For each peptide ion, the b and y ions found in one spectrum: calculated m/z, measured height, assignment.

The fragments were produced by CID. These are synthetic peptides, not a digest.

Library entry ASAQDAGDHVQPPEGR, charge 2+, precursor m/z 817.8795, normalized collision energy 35
* 230.114 1 [b3]
* 232.140 2 [y2]
* 358.172 1 [b4]
* 361.183 1 [y3]
* 427.175 1 [b9++]
* 458.236 3 [y4]
* 460.241 2 [y8++]
* 473.199 4 [b5]
* 517.754 1 [y9++]
* 544.236 1 [b6]
* 546.265 1 [y10++]
* 555.289 100 [y5]
* 581.784 6 [y11++]
* 589.265 1 [b12++]
* 601.258 1 [b7]
* 639.297 3 [y12++]
* 683.347 16 [y6]
* 702.313 1 [b14++]
* 703.326 3 [y13++]
* 716.285 3 [b8]
* 730.824 1 [b15++]
* 738.845 5 [y14++]
* 782.361 14 [y15++]
* 782.416 14 [y7]
* 853.344 8 [b9]
* 919.474 10 [y8]
* 952.412 18 [b10]
* 1034.501 1 [y9]
* 1080.470 80 [b11]
* 1091.523 8 [y10]
* 1162.560 7 [y11]
* 1177.523 2 [b12]
* 1274.576 1 [b13]
* 1277.587 1 [y12]
* 1403.619 5 [b14]
* 1405.646 2 [y13]
* 1460.640 1 [b15]

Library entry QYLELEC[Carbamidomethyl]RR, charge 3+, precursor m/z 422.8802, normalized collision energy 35
* 166.114 1 [y2++]
* 175.119 2 [y1]
* 246.129 33 [y3++]
* 292.129 4 [b2]
* 310.650 24 [y4++]
* 331.220 1 [y2]
* 367.192 77 [y5++]
* 405.213 6 [b3]
* 431.714 100 [y6++]
* 488.256 70 [y7++]
* 491.251 5 [y3]
* 534.256 3 [b4]
* 546.761 1 [b8++]
* 569.787 5 [y8++]
* 620.293 1 [y4]
* 647.340 1 [b5]
* 776.383 1 [b6]

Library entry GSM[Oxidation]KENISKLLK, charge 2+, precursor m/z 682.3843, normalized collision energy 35
* 260.197 19 [y2]
* 292.096 3 [b3]
* 332.142 1 [b6++]
* 351.250 1 [y6++]
* 373.281 21 [y3]
* 408.271 7 [y7++]
* 420.191 9 [b4]
* 432.200 1 [b8++]
* 472.792 3 [y8++]
* 496.247 4 [b9++]
* 501.376 15 [y4]
* 536.840 22 [y9++]
* 549.234 16 [b5]
* 552.790 39 [b10++]
* 588.408 43 [y5]
* 609.332 100 [b11++]
* 610.358 37 [y10++]
* 653.874 50 [y11++]
* 663.277 36 [b6]
* 701.492 11 [y6]
* 776.361 27 [b7]
* 815.535 47 [y7]
* 863.393 14 [b8]
* 944.578 55 [y8]
* 991.488 14 [b9]
* 1072.672 16 [y9]
* 1104.572 23 [b10]
* 1217.656 42 [b11]
* 1219.708 2 [y10]

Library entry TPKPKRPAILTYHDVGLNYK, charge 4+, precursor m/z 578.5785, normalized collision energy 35
* 199.108 3 [b2]
* 269.155 1 [y4++]
* 269.173 1 [b7+++]
* 310.176 5 [y2]
* 327.203 4 [b3]
* 347.200 1 [y6++]
* 354.729 10 [b6++]
* 368.241 1 [b10+++]
* 370.186 2 [y9+++]
* 403.256 3 [b7++]
* 424.219 6 [y3]
* 424.255 6 [b4]
* 438.774 3 [b8++]
* 441.563 3 [y11+++]
* 456.278 4 [b12+++]
* 473.243 33 [y8++]
* 479.258 9 [y12+++]
* 501.965 46 [b13+++]
* 535.287 14 [y14+++]
* 537.303 8 [y4]
* 552.350 12 [b5]
* 554.775 18 [y9++]
* 573.330 1 [b15+++]
* 587.321 2 [y15+++]
* 592.337 17 [b16+++]
* 594.325 45 [y5]
* 602.382 19 [b11++]
* 605.299 5 [y10++]
* 630.019 15 [y16+++]
* 630.032 15 [b17+++]
* 662.370 86 [y17+++]
* 668.046 58 [b18+++]
* 683.914 100 [b12++]
* 693.393 48 [y6]
* 705.069 47 [y18+++]
* 708.452 9 [b6]
* 718.383 12 [y12++]
* 722.400 28 [b19+++]
* 737.420 14 [y19+++]
* 752.443 13 [b13++]
* 753.901 14 [y13++]
* 802.428 24 [y14++]
* 805.504 4 [b7]
* 808.420 58 [y7]
* 859.491 4 [b15++]
* 876.541 2 [b8]
* 880.478 1 [y15++]
* 944.526 3 [y16++]
* 944.544 3 [b17++]
* 945.479 7 [y8]
* 989.625 1 [b9]
* 993.052 3 [y17++]
* 1001.565 6 [b18++]
* 1083.097 1 [b19++]
* 1105.626 1 [y19++]
* 1108.542 1 [y9]
* 1203.757 1 [b11]
* 1209.590 1 [y10]
* 1322.674 1 [y11]

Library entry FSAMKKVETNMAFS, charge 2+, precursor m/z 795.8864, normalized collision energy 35
* 235.108 2 [b2]
* 253.118 3 [y2]
* 306.145 8 [b3]
* 324.155 1 [y3]
* 437.185 7 [b4]
* 455.196 3 [y4]
* 461.247 3 [b8++]
* 565.280 12 [b5]
* 569.239 5 [y5]
* 634.312 17 [b11++]
* 643.318 8 [y11++]
* 669.831 54 [b12++]
* 670.286 54 [y6]
* 678.836 13 [y12++]
* 693.375 15 [b6]
* 722.352 5 [y13++]
* 743.365 100 [b13++]
* 898.398 3 [y8]
* 921.486 33 [b8]
* 1022.534 11 [b9]
* 1026.492 15 [y9]
* 1136.577 10 [b10]
* 1154.587 7 [y10]
* 1267.617 6 [b11]
* 1285.628 2 [y11]
* 1338.654 11 [b12]
* 1356.665 1 [y12]

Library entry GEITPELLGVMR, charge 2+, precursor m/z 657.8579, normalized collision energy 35
* 187.071 1 [b2]
* 300.155 7 [b3]
* 306.159 6 [y2]
* 344.712 1 [y6++]
* 401.203 37 [b4]
* 405.228 3 [y3]
* 409.234 1 [y7++]
* 457.760 21 [y8++]
* 462.249 22 [y4]
* 498.256 2 [b5]
* 508.284 20 [y9++]
* 564.826 12 [y10++]
* 575.333 10 [y5]
* 627.298 5 [b6]
* 629.347 42 [y11++]
* 688.417 3 [y6]
* 740.383 6 [b7]
* 817.460 3 [y7]
* 853.467 15 [b8]
* 910.488 3 [b9]
* 914.513 100 [y8]
* 1009.556 7 [b10]
* 1015.560 22 [y9]
* 1128.645 3 [y10]
* 1140.597 2 [b11]

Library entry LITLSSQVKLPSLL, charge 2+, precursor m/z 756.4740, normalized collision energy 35
* 227.175 1 [b2]
* 245.186 3 [y2]
* 328.223 3 [b3]
* 332.218 1 [y3]
* 385.263 1 [y7++]
* 429.271 56 [y4]
* 441.307 2 [b4]
* 449.292 1 [y8++]
* 485.800 1 [b9++]
* 528.339 4 [b5]
* 536.324 1 [y10++]
* 542.342 16 [b10++]
* 542.355 16 [y5]
* 590.869 3 [b11++]
* 592.866 2 [y11++]
* 615.371 2 [b6]
* 634.385 22 [b12++]
* 643.390 12 [y12++]
* 670.450 40 [y6]
* 690.927 35 [b13++]
* 743.430 6 [b7]
* 769.518 24 [y7]
* 842.498 22 [b8]
* 897.577 7 [y8]
* 970.593 11 [b9]
* 984.609 16 [y9]
* 1071.641 16 [y10]
* 1083.677 100 [b10]
* 1180.730 1 [b11]
* 1184.725 3 [y11]
* 1267.762 8 [b12]
* 1285.773 5 [y12]
* 1380.846 1 [b13]
* 1398.857 1 [y13]

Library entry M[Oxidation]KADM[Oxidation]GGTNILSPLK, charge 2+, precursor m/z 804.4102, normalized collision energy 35
* 260.197 5 [y2]
* 276.138 19 [b2]
* 347.175 24 [b3]
* 357.250 91 [y3]
* 362.144 2 [b7++]
* 412.667 2 [b8++]
* 443.274 4 [y8++]
* 444.282 89 [y4]
* 462.202 56 [b4]
* 500.295 8 [y10++]
* 526.231 6 [b10++]
* 557.366 42 [y5]
* 582.773 7 [b11++]
* 609.237 20 [b5]
* 626.289 13 [b12++]
* 631.326 13 [y12++]
* 666.259 10 [b6]
* 670.450 18 [y6]
* 674.815 13 [b13++]
* 723.280 17 [b7]
* 730.893 18 [y14++]
* 731.357 42 [b14++]
* 784.493 33 [y7]
* 824.328 4 [b8]
* 885.540 13 [y8]
* 938.371 8 [b9]
* 942.562 18 [y9]
* 999.583 87 [y10]
* 1051.455 22 [b10]
* 1146.619 100 [y11]
* 1164.539 55 [b11]
* 1251.571 69 [b12]
* 1261.646 67 [y12]
* 1332.683 88 [y13]
* 1348.624 2 [b13]
* 1460.778 5 [y14]
* 1461.708 12 [b14]